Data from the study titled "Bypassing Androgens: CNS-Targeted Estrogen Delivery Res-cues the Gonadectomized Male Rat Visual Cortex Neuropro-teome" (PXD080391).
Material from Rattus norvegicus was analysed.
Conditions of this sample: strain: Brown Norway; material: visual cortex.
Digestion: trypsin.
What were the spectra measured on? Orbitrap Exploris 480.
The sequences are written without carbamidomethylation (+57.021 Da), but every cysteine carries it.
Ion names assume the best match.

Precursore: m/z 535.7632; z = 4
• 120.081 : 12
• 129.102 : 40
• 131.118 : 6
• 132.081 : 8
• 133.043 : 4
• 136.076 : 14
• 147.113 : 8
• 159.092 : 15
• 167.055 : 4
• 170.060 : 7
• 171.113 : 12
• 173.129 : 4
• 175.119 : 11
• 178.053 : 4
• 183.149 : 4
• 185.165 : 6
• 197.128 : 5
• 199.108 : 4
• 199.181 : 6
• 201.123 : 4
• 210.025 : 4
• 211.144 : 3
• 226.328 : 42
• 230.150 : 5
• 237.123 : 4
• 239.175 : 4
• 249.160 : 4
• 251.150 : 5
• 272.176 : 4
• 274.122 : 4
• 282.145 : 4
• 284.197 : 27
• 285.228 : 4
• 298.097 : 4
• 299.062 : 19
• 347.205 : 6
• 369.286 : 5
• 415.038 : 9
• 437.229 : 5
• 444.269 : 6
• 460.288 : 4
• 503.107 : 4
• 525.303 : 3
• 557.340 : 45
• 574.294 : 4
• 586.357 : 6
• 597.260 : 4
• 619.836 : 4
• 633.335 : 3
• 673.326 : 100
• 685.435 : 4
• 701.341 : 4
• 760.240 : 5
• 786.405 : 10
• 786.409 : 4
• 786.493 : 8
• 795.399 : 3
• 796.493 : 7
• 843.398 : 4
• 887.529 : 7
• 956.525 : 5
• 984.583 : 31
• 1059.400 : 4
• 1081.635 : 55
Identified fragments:
- 175.12: y1
- 347.21: y3
- 460.29: y4
- 557.34: y5
- 685.44: y6
- 887.53: y8
- 444.27: y8(2+)
- 984.58: y9
- 1081.64: y10
- 437.23: b3
- 597.26: b4
- 1059.40: b8
- 843.40: y15-H2O(2+)
- 272.18: a2
- 525.30: int. PPTTK
- 133.04: immonium C(cam)
- 159.09: immonium W
Candidate: WLHCMTDDPPTTKPLTAR
Chance of being right: 99%
Mods: only the fixed ones
Error: -0.2 ppm
Intensity explained: 32%
Bond coverage: 10 of 17
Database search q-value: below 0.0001
Precursor neutral mass: 2139.024 Da